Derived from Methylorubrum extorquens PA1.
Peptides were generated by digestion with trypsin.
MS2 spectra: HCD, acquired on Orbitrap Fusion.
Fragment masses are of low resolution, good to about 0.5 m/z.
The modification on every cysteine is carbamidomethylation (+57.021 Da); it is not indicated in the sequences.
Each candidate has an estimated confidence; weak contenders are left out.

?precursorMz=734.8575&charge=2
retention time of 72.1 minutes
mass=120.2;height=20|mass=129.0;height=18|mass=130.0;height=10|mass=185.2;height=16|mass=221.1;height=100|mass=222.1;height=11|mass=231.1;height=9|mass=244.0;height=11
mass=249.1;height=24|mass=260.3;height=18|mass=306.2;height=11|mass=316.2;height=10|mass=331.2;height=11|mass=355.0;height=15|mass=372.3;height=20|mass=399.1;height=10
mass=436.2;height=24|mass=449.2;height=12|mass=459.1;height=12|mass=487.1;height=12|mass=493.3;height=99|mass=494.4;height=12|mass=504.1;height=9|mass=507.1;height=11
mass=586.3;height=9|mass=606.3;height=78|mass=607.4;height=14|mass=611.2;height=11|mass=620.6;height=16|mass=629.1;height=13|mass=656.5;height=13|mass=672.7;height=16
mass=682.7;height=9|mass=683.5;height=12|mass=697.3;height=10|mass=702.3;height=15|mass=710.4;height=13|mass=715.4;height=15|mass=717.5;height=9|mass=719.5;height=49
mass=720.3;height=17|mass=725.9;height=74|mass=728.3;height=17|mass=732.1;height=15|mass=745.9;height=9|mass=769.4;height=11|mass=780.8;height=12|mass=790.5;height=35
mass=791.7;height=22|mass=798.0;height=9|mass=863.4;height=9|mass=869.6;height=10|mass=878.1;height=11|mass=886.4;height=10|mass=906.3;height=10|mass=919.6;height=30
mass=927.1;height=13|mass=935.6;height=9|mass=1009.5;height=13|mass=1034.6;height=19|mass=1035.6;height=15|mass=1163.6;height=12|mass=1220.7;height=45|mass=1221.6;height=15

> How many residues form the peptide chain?
14 amino acid residues.

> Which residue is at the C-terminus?
Arginine (R)

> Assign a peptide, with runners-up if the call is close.
TFGEDEAIIGGFGR
Est. probability: 99%
Close rivals: -

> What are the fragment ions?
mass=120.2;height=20 [immonium F]|mass=129.0;height=18 [unassigned]|mass=130.0;height=10 [unassigned]|mass=185.2;height=16 [unassigned]|mass=221.1;height=100 [a2]|mass=222.1;height=11 [unassigned]|mass=231.1;height=9 [b2-H2O]|mass=244.0;height=11 [unassigned]
mass=249.1;height=24 [b2]|mass=260.3;height=18 [unassigned]|mass=306.2;height=11 [b3]|mass=316.2;height=10 [unassigned]|mass=331.2;height=11 [unassigned]|mass=355.0;height=15 [unassigned]|mass=372.3;height=20 [unassigned]|mass=399.1;height=10 [unassigned]
mass=436.2;height=24 [y4]|mass=449.2;height=12 [unassigned]|mass=459.1;height=12 [unassigned]|mass=487.1;height=12 [unassigned]|mass=493.3;height=99 [y5]|mass=494.4;height=12 [y5 isotope]|mass=504.1;height=9 [unassigned]|mass=507.1;height=11 [unassigned]
mass=586.3;height=9 [unassigned]|mass=606.3;height=78 [y6]|mass=607.4;height=14 [y6 isotope]|mass=611.2;height=11 [unassigned]|mass=620.6;height=16 [unassigned]|mass=629.1;height=13 [unassigned]|mass=656.5;height=13 [unassigned]|mass=672.7;height=16 [unassigned]
mass=682.7;height=9 [unassigned]|mass=683.5;height=12 [unassigned]|mass=697.3;height=10 [unassigned]|mass=702.3;height=15 [unassigned]|mass=710.4;height=13 [unassigned]|mass=715.4;height=15 [unassigned]|mass=717.5;height=9 [unassigned]|mass=719.5;height=49 [y7]
mass=720.3;height=17 [y7 isotope]|mass=725.9;height=74 [parent-H2O^2+]|mass=728.3;height=17 [unassigned]|mass=732.1;height=15 [unassigned]|mass=745.9;height=9 [unassigned]|mass=769.4;height=11 [unassigned]|mass=780.8;height=12 [unassigned]|mass=790.5;height=35 [y8]
mass=791.7;height=22 [y8 isotope]|mass=798.0;height=9 [unassigned]|mass=863.4;height=9 [b8]|mass=869.6;height=10 [unassigned]|mass=878.1;height=11 [unassigned]|mass=886.4;height=10 [unassigned]|mass=906.3;height=10 [unassigned]|mass=919.6;height=30 [y9]
mass=927.1;height=13 [unassigned]|mass=935.6;height=9 [unassigned]|mass=1009.5;height=13 [unassigned]|mass=1034.6;height=19 [y10]|mass=1035.6;height=15 [y10 isotope]|mass=1163.6;height=12 [y11]|mass=1220.7;height=45 [y12]|mass=1221.6;height=15 [y12 isotope]

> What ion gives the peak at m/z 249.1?
The signal at m/z 249.1 corresponds to b2, namely the first 2 residues (TF), charge 1+.

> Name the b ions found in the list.
b2, b3 and b8.

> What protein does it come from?
Acetyl-coenzyme A carboxylase carboxyl transferase subunit alpha (accA, A0A1S1P006), residues 94 to 107.